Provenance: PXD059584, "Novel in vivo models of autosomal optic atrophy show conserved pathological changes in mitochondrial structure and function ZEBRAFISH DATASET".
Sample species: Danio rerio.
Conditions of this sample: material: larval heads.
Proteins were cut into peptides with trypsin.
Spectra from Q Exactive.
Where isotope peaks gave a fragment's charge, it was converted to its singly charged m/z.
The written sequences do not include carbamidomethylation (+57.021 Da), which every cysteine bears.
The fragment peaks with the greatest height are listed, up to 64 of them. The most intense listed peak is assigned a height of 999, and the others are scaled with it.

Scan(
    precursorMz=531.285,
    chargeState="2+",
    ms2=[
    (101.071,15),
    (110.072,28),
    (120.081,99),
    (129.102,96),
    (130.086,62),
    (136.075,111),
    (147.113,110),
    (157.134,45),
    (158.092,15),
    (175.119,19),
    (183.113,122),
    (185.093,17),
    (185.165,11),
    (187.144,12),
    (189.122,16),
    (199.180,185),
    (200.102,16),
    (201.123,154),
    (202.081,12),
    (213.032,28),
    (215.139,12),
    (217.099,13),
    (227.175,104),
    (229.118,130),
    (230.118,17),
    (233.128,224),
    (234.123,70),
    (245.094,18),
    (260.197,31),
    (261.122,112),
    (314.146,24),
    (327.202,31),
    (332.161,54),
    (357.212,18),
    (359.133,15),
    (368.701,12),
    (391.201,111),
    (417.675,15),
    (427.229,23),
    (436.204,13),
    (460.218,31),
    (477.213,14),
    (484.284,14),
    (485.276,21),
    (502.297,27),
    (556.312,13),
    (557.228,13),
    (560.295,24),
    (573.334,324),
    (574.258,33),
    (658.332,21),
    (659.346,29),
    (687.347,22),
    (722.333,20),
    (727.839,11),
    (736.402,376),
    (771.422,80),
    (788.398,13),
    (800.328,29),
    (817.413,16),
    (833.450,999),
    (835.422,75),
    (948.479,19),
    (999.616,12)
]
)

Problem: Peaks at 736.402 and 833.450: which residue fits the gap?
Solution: Observed difference: 97.048. Matching residue: proline (P). Residue mass: 97.053.

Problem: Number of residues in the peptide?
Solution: Peptide length = 9 residues.

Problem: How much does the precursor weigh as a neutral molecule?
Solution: 1060.555 Da, calculated as (m/z − 1.00728) × 2.

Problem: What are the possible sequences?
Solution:
1. LDPYAQNLK [99%]

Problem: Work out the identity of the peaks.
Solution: {"y7": 833.450, "y6": 736.402, "y5": 573.334, "internal-PY-CO": 233.128, "a2": 201.123, "b2": 229.118, "internal-PY": 261.122, "immonium Y": 136.075, "y1": 147.113, "y1-H2O": 129.102, "y1-NH3": 130.086, "internal-PYA": 332.161, "internal-PYAQN": 574.258, "y2": 260.197, "internal-PYAQ": 460.218, "y4": 502.297, "internal-AQN": 314.146, "internal-AQNL": 427.229, "internal-PYAQNL": 687.347, "y4-NH3": 485.276, "y8": 948.479, "y3-NH3": 357.212, "internal-AQ": 200.102, "immonium Q": 101.071, "y4-H2O": 484.284, "y5-NH3": 556.312, "y6++": 368.701}

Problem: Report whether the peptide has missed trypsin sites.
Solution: No missed sites.

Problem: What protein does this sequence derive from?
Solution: Apolipoprotein A-IV b, tandem duplicate 2 isoform X1 (apoa4b.2, A0AC58HH79), residues 292 to 300; the same sequence is also encoded elsewhere (other genes: 2).

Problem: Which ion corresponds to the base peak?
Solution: You are looking at y7 at m/z 833.450, which corresponds to the last 7 residues (PYAQNLK), charge 1+.